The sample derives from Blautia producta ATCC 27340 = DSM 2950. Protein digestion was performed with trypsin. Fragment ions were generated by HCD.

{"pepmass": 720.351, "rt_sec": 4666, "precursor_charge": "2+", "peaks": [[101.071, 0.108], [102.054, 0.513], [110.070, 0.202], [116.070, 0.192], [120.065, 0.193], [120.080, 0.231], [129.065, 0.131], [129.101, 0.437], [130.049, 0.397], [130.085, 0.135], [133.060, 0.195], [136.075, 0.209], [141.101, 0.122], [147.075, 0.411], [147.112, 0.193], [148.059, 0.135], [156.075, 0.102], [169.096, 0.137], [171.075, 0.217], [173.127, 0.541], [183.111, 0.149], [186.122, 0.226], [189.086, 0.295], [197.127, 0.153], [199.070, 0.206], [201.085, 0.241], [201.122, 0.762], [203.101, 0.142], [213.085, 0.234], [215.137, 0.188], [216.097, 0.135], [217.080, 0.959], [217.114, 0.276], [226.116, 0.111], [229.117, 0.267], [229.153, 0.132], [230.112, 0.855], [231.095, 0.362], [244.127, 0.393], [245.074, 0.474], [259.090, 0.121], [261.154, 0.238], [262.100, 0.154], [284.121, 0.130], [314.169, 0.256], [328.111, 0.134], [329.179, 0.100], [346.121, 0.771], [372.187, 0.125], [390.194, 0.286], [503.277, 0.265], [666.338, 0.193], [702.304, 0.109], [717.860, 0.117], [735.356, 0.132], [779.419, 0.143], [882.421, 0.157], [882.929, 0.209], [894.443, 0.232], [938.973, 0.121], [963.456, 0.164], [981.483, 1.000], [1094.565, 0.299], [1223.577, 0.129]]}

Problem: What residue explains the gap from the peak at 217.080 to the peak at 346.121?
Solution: The two peaks differ by 129.041; this matches glutamate (E), residue mass 129.043.

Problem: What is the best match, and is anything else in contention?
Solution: TDEISDLYIEGGK (0.99)

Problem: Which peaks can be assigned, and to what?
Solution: 102.054 is imm E, 129.101 is y1-H2O+, 130.085 is y1-NH3+, 136.075 is imm Y, 147.112 is y1+, 186.122 is y2-H2O+, 189.086 is a2+, 199.070 is b2-H2O+, 217.080 is b2+, 244.127 is y3-NH3+, 261.154 is y3+, 328.111 is b3-H2O+, 346.121 is b3+, 372.187 is y4-H2O+, 390.194 is y4+, 503.277 is y5+, 666.338 is y6+, 779.419 is y7+, 894.443 is y8+, 981.483 is y9+, 1094.565 is y10+

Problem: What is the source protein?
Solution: Dihydroorotase (pyrC, A0ABX6J5Q0), residues 17 to 29.

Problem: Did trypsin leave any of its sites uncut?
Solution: No.

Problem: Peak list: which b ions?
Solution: b2 and b3.